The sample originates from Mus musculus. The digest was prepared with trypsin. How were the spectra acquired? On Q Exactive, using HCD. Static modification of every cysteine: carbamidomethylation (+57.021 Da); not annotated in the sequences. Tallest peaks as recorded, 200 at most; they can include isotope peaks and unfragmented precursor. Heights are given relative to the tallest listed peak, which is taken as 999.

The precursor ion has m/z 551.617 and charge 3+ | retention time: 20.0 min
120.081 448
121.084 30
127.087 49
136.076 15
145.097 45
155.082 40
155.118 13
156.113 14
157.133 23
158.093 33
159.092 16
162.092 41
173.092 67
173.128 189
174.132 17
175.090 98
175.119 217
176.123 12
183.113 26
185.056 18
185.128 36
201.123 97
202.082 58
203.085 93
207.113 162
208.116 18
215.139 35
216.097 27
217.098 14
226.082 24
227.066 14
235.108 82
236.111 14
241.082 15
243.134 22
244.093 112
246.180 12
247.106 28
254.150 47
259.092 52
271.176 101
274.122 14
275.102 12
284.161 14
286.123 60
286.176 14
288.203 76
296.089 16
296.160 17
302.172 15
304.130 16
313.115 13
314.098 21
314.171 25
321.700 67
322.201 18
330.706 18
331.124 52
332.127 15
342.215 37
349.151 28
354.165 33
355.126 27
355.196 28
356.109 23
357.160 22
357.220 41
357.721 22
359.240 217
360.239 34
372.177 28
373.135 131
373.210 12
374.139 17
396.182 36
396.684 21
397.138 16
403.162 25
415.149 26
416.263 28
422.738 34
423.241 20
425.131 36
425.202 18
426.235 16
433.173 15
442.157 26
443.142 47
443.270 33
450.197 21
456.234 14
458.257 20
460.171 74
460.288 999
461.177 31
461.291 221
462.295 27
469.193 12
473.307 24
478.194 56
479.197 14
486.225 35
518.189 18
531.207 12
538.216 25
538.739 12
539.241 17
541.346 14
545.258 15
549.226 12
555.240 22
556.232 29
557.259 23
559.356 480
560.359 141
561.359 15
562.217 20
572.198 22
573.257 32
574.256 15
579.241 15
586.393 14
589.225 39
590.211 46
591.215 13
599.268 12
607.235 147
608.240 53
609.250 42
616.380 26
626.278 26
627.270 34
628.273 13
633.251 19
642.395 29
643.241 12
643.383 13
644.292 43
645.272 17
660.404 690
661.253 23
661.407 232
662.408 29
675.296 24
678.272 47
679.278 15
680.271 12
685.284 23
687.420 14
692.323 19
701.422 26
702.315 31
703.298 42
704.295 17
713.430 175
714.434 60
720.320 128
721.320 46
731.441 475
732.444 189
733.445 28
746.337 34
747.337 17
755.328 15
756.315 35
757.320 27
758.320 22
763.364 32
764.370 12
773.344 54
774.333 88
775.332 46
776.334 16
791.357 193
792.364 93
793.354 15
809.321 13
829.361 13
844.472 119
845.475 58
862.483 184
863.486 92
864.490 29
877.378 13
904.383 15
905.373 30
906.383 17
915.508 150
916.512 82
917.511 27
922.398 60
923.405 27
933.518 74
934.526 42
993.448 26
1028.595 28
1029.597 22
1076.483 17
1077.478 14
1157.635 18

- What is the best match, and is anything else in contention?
  FSNEEIAMATVTALR - confident, 99%

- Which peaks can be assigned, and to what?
  460.288 y4; 660.404 y6; 559.356 y5; 731.441 y7; 120.081 imm(F); 661.407 y6 M+1; 461.291 y4 M+1; 175.119 y1; 359.240 y3; 791.357 b7; 732.444 y7 M+1; 173.128 int(TV-CO); 862.483 y8; 713.430 y7-H2O; 207.113 a2; 915.508 y9-H2O; 607.235 b5; 560.359 y5 M+1; 373.135 int(NEE); 720.320 b6; 844.472 y8-H2O; 244.093 int(NE); 271.176 y2-NH3; 175.090 int(AM-CO); 201.123 int(TV); 203.085 int(AM); 792.364 b7 M+1; 863.486 y8 M+1; 774.333 b7-NH3; 235.108 b2; 916.512 y9-H2O M+1; 288.203 y2; 460.171 int(SNEE); 933.518 y9; 173.092 int(AT); 321.700 y6-H2O++; 286.123 int(MAT-H2O); 922.398 b8; 714.434 y7-H2O M+1; 845.475 y8-H2O M+1; 202.082 int(SN); 478.194 b4; 773.344 b7-H2O; 608.240 b5 M+1; 259.092 int(EE); 331.124 int(SNE); 775.332 b7-NH3 M+1; 721.320 b6 M+1; 590.211 b5-NH3; 145.097 int(AT-CO); 934.526 y9 M+1; 703.298 b6-NH3; 357.220 y7-H2O++; 155.082 int(AT-H2O); 589.225 b5-H2O; 342.215 y3-NH3; 185.128 int(IA); 215.139 int(EI-CO); 422.738 y8-H2O++; 354.165 int(EEI-H2O); 158.093 y1-NH3; 763.364 a7; 702.315 b6-H2O; 461.177 int(SNEE) M+1; 121.084 imm(F) M+1; 905.373 b8-NH3; 662.408 y6 M+2; 864.490 y8 M+2; 642.395 y6-H2O; 733.445 y7 M+2; 1028.595 y10-H2O; 372.177 int(EEI); 349.151 b3; 355.126 int(NEE-H2O); 216.097 int(NE-CO); 462.295 y4 M+2; 917.511 y9-H2O M+2; 923.405 b8 M+1; 183.113 int(TV-H2O); 314.171 int(EIA); 226.082 int(NE-H2O); 157.133 int(IA-CO); 243.134 int(EI); 1029.597 y10-H2O M+1; 357.721 y7-H2O++ M+1; 450.197 a4; 458.257 y9-H2O++; 423.241 y8-H2O++ M+1; 692.323 a6; 330.706 y6++; 322.201 y6-H2O++ M+1; 208.116 a2 M+1; 1157.635 y11-H2O; 374.139 int(NEE) M+1; 906.383 b8-NH3 M+1; 296.160 int(EIA-H2O); 174.132 int(TV-CO) M+1; 704.295 b6-NH3 M+1; 304.130 int(MAT); 776.334 b7-NH3 M+2; 561.359 y5 M+2; 579.241 a5; 241.082 int(EE-H2O); 904.383 b8-H2O; 302.172 int(TVT); 332.127 int(SNE) M+1; 217.098 b2-H2O; 236.111 b2 M+1; 284.161 int(TVT-H2O); 479.197 b4 M+1; 286.176 int(TAL); 274.122 int(AMA); 541.346 y5-H2O; 313.115 int(SNE-H2O); 643.383 y6-NH3; 591.215 b5-NH3 M+1; 176.123 y1 M+1; 373.210 int(ATVT); 764.370 a7 M+1